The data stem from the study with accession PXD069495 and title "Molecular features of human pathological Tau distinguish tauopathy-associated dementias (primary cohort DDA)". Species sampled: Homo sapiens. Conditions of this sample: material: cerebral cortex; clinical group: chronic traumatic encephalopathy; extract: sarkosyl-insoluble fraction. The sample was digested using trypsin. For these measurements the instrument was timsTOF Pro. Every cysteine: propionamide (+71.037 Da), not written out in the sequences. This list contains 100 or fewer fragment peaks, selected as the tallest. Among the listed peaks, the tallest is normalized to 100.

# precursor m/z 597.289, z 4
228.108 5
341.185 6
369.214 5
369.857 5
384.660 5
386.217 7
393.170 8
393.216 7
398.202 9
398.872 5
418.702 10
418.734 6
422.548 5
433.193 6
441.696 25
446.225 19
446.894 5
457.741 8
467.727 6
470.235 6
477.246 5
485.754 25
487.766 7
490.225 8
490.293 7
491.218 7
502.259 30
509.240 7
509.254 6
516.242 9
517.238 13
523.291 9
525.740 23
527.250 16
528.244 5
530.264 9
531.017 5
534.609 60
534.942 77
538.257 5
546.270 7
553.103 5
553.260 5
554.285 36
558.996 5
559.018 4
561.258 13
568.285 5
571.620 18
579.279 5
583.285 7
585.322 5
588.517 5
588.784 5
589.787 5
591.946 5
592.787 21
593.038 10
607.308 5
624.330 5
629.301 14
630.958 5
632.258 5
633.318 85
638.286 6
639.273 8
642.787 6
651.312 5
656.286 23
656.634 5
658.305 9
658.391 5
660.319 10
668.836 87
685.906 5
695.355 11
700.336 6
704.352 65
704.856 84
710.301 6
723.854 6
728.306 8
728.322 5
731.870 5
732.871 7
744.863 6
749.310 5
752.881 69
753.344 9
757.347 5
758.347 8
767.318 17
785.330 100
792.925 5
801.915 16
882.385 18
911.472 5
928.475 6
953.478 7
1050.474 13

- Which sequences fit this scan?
  GPDKEEEPPAAASHGQGWRPGGR
Match probability: 99%
Lower-ranked matches: none

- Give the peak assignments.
  341.185 -> internal PDK | 369.857 -> y(10)+++ | 384.660 -> b(7)-NH3++ | 386.217 -> y(4) | 393.170 -> b(7)++ | 393.216 -> y(7)++ | 398.202 -> b(4) | 398.872 -> y(11)+++ | 422.548 -> y(12)+++ | 441.696 -> b(8)++ | 446.225 -> y(13)+++ | 477.246 -> y(9)-NH3++ | 485.754 -> y(9)++ | 490.225 -> b(9)++ | 502.259 -> y(15)+++ | 509.240 -> b(5)-H2O | 525.740 -> b(10)++ | 527.250 -> b(5) | 534.609 -> y(16)+++ | 534.942 -> y(16)+++ isotope | 554.285 -> y(10)++ | 561.258 -> b(11)++ | 588.784 -> y(11)-H2O++ | 592.787 -> prec-H2O++++ | 593.038 -> prec-NH3++++ | 633.318 -> y(12)++ | 638.286 -> b(6)-H2O | 639.273 -> b(6)-NH3 | 656.286 -> b(6) | 660.319 -> y(13)-NH3++ | 668.836 -> y(13)++ | 695.355 -> y(14)-H2O++ | 704.352 -> y(14)++ | 704.856 -> y(14)++ isotope | 728.306 -> internal PDKEEE | 728.322 -> b(15)-H2O++ | 752.881 -> y(15)++ | 767.318 -> b(7)-H2O | 785.330 -> b(7) | 882.385 -> b(8) | 953.478 -> y(9)-NH3 | 1050.474 -> b(10)